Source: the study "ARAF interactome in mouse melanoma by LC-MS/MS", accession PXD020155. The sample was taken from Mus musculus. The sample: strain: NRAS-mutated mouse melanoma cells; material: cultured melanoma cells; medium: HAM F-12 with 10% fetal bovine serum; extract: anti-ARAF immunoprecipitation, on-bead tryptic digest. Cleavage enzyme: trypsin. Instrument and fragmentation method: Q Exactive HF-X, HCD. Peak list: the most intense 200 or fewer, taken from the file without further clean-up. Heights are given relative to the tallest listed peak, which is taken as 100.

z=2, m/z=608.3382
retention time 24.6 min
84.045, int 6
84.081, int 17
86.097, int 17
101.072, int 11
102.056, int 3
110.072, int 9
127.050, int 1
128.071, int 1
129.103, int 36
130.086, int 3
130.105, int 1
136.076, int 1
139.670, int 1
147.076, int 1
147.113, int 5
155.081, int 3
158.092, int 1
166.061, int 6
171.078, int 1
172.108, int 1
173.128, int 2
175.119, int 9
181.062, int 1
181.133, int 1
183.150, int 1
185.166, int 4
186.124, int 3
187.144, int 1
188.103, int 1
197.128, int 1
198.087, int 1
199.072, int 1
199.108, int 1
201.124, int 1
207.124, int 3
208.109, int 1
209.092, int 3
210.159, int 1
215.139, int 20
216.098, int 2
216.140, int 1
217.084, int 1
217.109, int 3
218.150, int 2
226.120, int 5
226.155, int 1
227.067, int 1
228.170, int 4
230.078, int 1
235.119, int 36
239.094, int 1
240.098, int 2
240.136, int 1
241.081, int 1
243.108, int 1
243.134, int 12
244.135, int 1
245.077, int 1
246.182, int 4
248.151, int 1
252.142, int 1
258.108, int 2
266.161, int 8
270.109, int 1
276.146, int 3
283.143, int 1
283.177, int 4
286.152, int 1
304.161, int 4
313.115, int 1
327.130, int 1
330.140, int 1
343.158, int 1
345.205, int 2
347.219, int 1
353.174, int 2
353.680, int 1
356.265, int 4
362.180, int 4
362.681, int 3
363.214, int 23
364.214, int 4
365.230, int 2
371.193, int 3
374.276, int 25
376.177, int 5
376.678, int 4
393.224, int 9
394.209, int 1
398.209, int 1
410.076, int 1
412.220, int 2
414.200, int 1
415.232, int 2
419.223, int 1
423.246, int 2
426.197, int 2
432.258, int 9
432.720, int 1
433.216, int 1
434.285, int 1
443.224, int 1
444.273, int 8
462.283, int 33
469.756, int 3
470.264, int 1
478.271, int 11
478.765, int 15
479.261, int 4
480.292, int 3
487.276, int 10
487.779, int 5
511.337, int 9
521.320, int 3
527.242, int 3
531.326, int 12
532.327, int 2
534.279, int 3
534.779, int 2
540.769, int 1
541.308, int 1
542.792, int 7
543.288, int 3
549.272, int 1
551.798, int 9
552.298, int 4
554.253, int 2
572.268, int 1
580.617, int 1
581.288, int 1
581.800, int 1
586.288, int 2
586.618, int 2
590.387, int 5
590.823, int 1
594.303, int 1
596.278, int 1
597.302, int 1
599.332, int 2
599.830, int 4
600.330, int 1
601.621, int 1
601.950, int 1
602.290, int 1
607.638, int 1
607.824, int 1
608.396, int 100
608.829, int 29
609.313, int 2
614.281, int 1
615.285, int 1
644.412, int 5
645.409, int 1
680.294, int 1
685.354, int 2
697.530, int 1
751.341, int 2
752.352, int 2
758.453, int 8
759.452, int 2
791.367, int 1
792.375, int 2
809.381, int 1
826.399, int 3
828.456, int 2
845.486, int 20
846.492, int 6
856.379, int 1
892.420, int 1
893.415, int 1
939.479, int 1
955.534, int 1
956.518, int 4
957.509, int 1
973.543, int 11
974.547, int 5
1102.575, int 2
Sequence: LEQSNIVKER, probability 99%
Theoretical neutral mass: 1214.6619 Da | Mass error: -0.0 ppm | Bond coverage: 9 of 9 | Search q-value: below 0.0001 | Protein: Peptidyl-prolyl cis-trans isomerase FKBP4 (Fkbp4, P30416) | Organism: Mus musculus
What each peak is:
* 84.045 = Imm-E-H2O
* 84.081 = Imm-K-NH3
* 86.097 = Imm-L/I
* 101.072 = Imm-Q
* 102.056 = Imm-E
* 158.092 = y_1-NH3
* 175.119 = y_1
* 215.139 = a_2
* 216.140 = a_2 iso1
* 243.134 = b_2
* 244.135 = b_2 iso1
* 286.152 = y_2-H2O
* 304.161 = y_2
* 330.140 = internal-QSN
* 371.193 = b_3
* 415.232 = y_3-NH3
* 423.246 = y_7^2
* 432.258 = y_3
* 443.224 = internal-QSNI
* 478.271 = y_8-H2O^2
* 478.765 = y_8-NH3^2
* 487.276 = y_8^2
* 487.779 = y_8^2 iso1
* 531.326 = y_4
* 532.327 = y_4 iso1
* 542.792 = y_9-H2O^2
* 543.288 = y_9-H2O^2 iso1
* 551.798 = y_9^2
* 552.298 = y_9^2 iso1
* 554.253 = b_5-H2O
* 572.268 = b_5
* 599.332 = prec-H2O^2
* 599.830 = prec-NH3^2
* 600.330 = prec-NH3^2 iso1
* 644.412 = y_5
* 685.354 = b_6
* 758.453 = y_6
* 759.452 = y_6 iso1
* 828.456 = y_7-NH3
* 845.486 = y_7
* 846.492 = y_7 iso1
* 955.534 = y_8-H2O
* 956.518 = y_8-NH3
* 973.543 = y_8
* 974.547 = y_8 iso1